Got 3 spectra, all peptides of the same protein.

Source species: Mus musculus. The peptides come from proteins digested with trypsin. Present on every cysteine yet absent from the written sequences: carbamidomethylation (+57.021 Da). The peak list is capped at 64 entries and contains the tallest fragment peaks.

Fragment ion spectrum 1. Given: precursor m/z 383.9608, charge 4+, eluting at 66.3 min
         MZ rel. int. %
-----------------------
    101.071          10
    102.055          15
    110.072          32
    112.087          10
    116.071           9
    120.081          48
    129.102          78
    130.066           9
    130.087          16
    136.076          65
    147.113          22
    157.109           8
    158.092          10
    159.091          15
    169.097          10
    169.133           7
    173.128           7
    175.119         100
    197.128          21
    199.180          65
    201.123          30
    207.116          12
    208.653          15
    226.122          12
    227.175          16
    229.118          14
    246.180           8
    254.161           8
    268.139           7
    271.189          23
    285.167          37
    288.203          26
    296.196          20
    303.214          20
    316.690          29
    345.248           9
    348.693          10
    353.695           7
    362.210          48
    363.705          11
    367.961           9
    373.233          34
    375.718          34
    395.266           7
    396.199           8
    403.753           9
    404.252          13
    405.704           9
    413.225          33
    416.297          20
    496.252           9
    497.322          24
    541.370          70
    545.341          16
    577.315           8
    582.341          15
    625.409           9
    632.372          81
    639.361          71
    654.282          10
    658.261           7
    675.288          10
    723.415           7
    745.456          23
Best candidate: RQQM(ox)DLISELKR 99%
Identified fragments:
- 101.071: Q immonium
- 102.055: E immonium
- 112.087: R-NH3 immonium
- 157.109: y1-H2O
- 158.092: y1-NH3
- 175.119: y1
- 207.116: b3++
- 208.653: y3++
- 268.139: b2-NH3
- 285.167: b2
- 303.214: y2
- 316.690: y5++
- 367.961: precursor-CH4SO++++
- 373.233: y6++
- 396.199: b3-NH3
- 413.225: b3
- 416.297: y3
- 545.341: y4
- 632.372: y5
- 658.261: b5-NH3
- 675.288: b5
- 745.456: y6

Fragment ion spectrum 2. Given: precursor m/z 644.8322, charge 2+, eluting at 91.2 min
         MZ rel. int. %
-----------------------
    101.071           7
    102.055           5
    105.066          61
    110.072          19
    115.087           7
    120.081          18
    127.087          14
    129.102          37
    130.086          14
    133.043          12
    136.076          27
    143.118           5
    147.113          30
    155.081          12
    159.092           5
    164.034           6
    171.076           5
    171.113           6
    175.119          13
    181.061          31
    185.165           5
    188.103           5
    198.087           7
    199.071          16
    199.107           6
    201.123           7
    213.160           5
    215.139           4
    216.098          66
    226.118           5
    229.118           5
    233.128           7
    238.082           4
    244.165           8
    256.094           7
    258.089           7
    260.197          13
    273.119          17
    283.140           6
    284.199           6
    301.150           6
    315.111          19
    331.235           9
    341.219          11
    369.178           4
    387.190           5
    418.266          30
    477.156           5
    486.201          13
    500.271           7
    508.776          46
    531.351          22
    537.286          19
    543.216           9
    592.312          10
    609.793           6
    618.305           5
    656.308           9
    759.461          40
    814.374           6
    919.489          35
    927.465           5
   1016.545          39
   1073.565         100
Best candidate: SQGPCLDISALK 99%
Identified fragments:
- 101.071: Q immonium
- 127.087: internal GP-CO
- 129.102: y1-H2O
- 130.086: y1-NH3
- 133.043: C(cam) immonium
- 147.113: y1
- 155.081: internal GP
- 188.103: a2
- 198.087: b2-H2O
- 199.071: b2-NH3
- 201.123: internal IS
- 216.098: b2
- 229.118: internal LD
- 256.094: b3-NH3
- 258.089: internal PC
- 260.197: y2
- 273.119: b3
- 283.140: internal QGP
- 315.111: internal GPC
- 331.235: y3
- 387.190: internal DISA
- 418.266: y4
- 486.201: internal PCLD
- 508.776: y9++
- 531.351: y5
- 537.286: y10++
- 592.312: y11-H2O++
- 759.461: y7
- 919.489: y8
- 1016.545: y9
- 1073.565: y10

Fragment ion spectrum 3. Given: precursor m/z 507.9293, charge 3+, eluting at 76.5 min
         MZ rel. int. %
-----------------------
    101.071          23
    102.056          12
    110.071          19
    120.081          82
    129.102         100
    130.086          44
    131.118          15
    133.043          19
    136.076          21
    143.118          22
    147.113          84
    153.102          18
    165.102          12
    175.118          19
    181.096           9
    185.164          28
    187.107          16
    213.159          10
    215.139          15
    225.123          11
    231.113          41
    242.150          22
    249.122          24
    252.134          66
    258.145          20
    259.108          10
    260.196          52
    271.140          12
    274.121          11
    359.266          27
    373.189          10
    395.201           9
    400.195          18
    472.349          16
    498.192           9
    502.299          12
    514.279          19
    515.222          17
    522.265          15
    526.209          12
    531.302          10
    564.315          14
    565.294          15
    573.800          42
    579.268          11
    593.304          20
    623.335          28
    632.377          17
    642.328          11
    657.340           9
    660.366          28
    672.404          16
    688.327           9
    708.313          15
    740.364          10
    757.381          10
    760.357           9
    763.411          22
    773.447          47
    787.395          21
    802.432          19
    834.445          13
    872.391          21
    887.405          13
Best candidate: EFVRQDDCLVLK 99%
Identified fragments:
- 101.071: Q immonium
- 102.056: a1
- 120.081: F immonium
- 129.102: y1-H2O
- 130.086: y1-NH3
- 133.043: C(cam) immonium
- 147.113: y1
- 249.122: a2
- 259.108: b2-H2O
- 260.196: y2
- 359.266: y3
- 373.189: internal CLV
- 400.195: internal RQD
- 472.349: y4
- 514.279: b4-H2O
- 515.222: internal RQDD
- 531.302: internal FVRQ
- 565.294: y9-NH3++
- 573.800: y9++
- 623.335: y10++
- 632.377: y5
- 642.328: b5-H2O
- 688.327: b11++
- 872.391: b7-H2O

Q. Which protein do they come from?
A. Formin-like protein 1 (Fmnl1, Q9JL26).

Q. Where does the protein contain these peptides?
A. SQGPCLDISALK (680-691), EFVRQDDCLVLK (927-938), RQQMDLISELKR (1027-1038).

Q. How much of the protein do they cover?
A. Residue count: 36 covered of 1094 total (3%).